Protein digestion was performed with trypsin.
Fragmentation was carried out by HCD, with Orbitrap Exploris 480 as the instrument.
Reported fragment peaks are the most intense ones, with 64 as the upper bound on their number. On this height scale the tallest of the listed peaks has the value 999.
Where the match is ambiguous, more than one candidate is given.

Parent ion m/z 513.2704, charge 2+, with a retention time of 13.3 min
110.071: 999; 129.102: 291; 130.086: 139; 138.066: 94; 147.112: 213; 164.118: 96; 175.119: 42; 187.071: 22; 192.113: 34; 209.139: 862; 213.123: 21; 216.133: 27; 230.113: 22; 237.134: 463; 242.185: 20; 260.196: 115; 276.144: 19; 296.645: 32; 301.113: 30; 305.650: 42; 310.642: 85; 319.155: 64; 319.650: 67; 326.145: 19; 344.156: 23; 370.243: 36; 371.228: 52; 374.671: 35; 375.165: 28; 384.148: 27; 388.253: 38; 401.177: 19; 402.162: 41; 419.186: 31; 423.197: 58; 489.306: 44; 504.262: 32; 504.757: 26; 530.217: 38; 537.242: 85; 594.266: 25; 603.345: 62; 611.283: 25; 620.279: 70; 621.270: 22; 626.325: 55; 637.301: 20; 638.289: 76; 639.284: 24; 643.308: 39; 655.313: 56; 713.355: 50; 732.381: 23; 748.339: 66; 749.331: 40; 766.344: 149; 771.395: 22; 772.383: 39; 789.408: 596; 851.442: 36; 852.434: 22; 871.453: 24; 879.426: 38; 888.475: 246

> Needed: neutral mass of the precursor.
It is 1024.526 Da, since (m/z − 1.00728) × 2 gives that value.

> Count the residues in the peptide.
9 residues.

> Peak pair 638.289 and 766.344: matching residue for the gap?
Observed 128.055, residue mass 128.059, matched to glutamine (Q).

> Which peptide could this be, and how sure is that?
{"HVGENTQLK": "high, 99%"}

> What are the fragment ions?
147.112 → y1
260.196 → y2
388.253 → y3
489.306 → y4
603.345 → y5
732.381 → y6
789.408 → y7
888.475 → y8
237.134 → b2
423.197 → b4
537.242 → b5
638.289 → b6
319.650 → b6++
766.344 → b7
879.426 → b8
129.102 → y1-H2O
130.086 → y1-NH3
242.185 → y2-H2O
370.243 → y3-H2O
371.228 → y3-NH3
771.395 → y7-H2O
772.383 → y7-NH3
871.453 → y8-NH3
276.144 → b3-H2O
620.279 → b6-H2O
310.642 → b6-H2O++
748.339 → b7-H2O
374.671 → b7-H2O++
375.165 → b7-NH3++
209.139 → a2
504.262 → p-H2O++
504.757 → p-NH3++
187.071 → int. GE
230.113 → int. TQ
301.113 → int. GEN
326.145 → int. NTQ-H2O
344.156 → int. NTQ
402.162 → int. GENT
110.071 → imm(H)

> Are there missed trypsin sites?
No site was missed.